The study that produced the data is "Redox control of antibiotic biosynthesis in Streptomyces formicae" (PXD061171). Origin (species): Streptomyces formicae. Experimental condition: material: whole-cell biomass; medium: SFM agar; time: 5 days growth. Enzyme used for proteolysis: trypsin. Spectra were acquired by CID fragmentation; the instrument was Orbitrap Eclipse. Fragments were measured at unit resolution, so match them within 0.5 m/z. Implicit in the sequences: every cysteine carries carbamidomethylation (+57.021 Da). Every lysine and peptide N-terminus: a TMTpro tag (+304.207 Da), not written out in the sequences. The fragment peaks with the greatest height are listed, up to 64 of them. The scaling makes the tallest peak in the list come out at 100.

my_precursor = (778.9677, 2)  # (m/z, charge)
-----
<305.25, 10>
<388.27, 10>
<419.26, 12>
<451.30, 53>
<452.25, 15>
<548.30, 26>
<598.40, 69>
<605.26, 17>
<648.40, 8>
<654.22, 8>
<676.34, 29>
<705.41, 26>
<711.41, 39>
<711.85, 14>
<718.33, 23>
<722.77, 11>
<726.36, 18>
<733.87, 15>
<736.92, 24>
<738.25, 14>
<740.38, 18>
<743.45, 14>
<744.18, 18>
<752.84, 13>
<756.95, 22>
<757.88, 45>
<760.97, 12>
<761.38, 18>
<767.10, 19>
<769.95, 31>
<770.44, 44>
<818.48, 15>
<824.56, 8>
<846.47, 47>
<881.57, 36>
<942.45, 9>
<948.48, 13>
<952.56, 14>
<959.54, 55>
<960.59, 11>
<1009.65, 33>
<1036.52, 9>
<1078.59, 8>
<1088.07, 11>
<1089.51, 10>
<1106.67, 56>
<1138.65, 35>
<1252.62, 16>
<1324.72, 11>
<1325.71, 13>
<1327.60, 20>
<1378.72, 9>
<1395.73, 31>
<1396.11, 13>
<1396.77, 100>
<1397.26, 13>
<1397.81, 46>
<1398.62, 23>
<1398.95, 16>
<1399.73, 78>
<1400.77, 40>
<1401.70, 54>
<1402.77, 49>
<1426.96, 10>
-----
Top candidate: NEGAGLLFK (confidence 0.99)
Calculated monoisotopic mass: 1555.9219 Da
Precursor error: -0.7 ppm
Bond coverage: 8 of 8
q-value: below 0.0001
Protein: Undecaprenyl-phosphate galactosephosphotransferase (KY5_0167c, A0A291Q109)
Position in protein: 385-393
Protein's organism: Streptomyces formicae
Residues the ladder does not order: none
Fragment matches: 419.26 [b1], 451.30 [y1], 452.25 [y1 iso1], 548.30 [b2], 598.40 [y2], 605.26 [b3], 648.40 [a4], 676.34 [b4], 705.41 [a5], 711.41 [y3], 770.44 [precursor-H2O²⁺], 818.48 [a6], 824.56 [y4], 846.47 [b6], 881.57 [y5], 942.45 [b7-NH3], 952.56 [y6], 959.54 [b7], 960.59 [b7 iso1], 1009.65 [y7], 1078.59 [a8], 1089.51 [b8-NH3], 1106.67 [b8], 1138.65 [y8]